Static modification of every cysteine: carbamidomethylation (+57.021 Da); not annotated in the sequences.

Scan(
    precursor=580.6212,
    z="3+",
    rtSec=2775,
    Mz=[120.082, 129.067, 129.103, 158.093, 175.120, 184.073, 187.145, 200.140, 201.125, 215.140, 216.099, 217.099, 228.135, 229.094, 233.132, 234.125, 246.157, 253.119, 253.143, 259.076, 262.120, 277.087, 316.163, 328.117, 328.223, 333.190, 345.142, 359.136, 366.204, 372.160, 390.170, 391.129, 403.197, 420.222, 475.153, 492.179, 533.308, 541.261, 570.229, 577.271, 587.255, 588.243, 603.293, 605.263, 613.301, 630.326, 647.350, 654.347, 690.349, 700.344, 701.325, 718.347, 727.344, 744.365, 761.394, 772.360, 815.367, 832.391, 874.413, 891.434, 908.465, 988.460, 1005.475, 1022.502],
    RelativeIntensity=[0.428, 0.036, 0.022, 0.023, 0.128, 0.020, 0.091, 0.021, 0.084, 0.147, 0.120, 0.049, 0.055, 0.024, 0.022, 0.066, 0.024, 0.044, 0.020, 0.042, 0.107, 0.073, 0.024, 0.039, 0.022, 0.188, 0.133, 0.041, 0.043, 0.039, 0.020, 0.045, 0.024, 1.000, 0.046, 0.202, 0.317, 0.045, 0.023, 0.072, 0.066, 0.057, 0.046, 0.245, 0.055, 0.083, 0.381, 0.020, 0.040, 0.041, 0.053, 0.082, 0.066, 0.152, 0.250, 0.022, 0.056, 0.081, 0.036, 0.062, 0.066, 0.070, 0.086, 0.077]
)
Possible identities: {"TNEM(ox)LLNFNNLSSAR": "99%"}
PTMs: oxidation on M4 | Calculated mass: 1738.8308 Da | Precursor mass error: +6.3 ppm | Backbone bonds with an ion: 13 of 14 | Protein: KxDL motif-containing protein 1 (KXD1, Q9BQD3) | Protein positions: 41-55 | Neutral mass: 1738.842 Da | Order not shown by the fragments: T1-N2
Peak assignments: [(420.222, "y4"), (120.082, "imm F"), (647.350, "y6"), (533.308, "y5"), (761.394, "y7"), (605.263, "b5"), (492.179, "b4"), (333.190, "y3"), (744.365, "y7-NH3"), (345.142, "b3"), (175.120, "y1"), (216.099, "b2"), (262.120, "internal NF"), (1005.475, "y9-NH3"), (201.125, "internal LS"), (630.326, "y6-NH3"), (718.347, "b6"), (832.391, "b7"), (1022.502, "y9"), (277.087, "internal EM(ox)"), (577.271, "a5"), (908.465, "y8"), (234.125, "internal NF-CO"), (587.255, "b5-H2O"), (891.434, "y8-NH3"), (588.243, "b5-NH3"), (815.367, "b7-NH3"), (228.135, "internal LN"), (701.325, "b6-NH3"), (475.153, "b4-NH3"), (541.261, "b5-CH4SO"), (391.129, "internal NEM(ox)"), (259.076, "internal EM(ox)-H2O"), (700.344, "b6-H2O"), (690.349, "a6"), (328.117, "b3-NH3"), (372.160, "internal EM(ox)L-H2O"), (229.094, "internal NN"), (246.157, "y2"), (403.197, "y4-NH3"), (316.163, "y3-NH3"), (158.093, "y1-NH3"), (200.140, "internal LN-CO"), (390.170, "internal EM(ox)L"), (654.347, "b6-CH4SO")]

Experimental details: Sample origin: Homo sapiens. Enzyme: trypsin. Which fragmentation method? HCD.